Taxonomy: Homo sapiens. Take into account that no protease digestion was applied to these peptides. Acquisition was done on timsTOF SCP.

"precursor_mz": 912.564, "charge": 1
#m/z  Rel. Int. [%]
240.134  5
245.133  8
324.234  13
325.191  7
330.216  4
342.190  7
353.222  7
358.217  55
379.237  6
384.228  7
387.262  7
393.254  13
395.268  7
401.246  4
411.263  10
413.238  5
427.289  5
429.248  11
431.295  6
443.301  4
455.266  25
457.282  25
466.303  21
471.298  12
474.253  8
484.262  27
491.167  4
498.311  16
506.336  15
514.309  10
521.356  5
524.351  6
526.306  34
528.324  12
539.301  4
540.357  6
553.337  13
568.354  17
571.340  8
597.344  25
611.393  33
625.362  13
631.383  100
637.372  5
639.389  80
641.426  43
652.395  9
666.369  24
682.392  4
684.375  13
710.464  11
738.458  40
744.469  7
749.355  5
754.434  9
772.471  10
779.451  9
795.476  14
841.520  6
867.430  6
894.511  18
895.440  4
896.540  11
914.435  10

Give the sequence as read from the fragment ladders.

Neutral precursor mass: 911.557 Da, from m/z 912.564 at charge 1+.

From the C-terminus, the y series, with water plus one proton (19.018) as its origin:
y? 387.262: +368.244 = a gap (residues unknown)
y? 631.383: +244.121 = a gap that may be F + P, or L/I + M (this step gives no order)
y? 744.469: +113.086 = L/I
y? 841.520: +97.051 = P
Gap between the last y ion and the whole peptide (MH+): 71.04 = A

Reading the b ions from the N-terminus, with a proton (1.007) as the start:
b? 379.237: +378.230 = a gap (residues unknown)
b? 526.306: +147.069 = F
b? 639.389: +113.083 = L/I
b? 738.458: +99.069 = V
b? 795.476: +57.018 = G
Subtract the last b ion from the whole peptide (MH+, less water): 99.08 = V

b 379.237 plus y 631.383 differs from the neutral mass plus two protons by 97.05 = P

Spectrum assigned to APLPFIVGV (calc. 911.548 Da). The steps do not tell L from I, so the letters chosen there are not shown by the ladders.

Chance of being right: 0.99
Ions assigned: 358.217 [internal LPF], 379.237 [b4+], 387.262 [y4+], 455.266 [internal PLPF], 457.282 [internal PFIV], 471.298 [internal LPFI], 498.311 [a5+], 514.309 [internal PFIVG], 526.306 [b5+], 568.354 [internal PLPFI], 611.393 [a6+], 631.383 [y6+], 639.389 [b6+], 710.464 [a7+], 738.458 [b7+], 744.469 [y7+], 795.476 [b8+], 841.520 [y8+]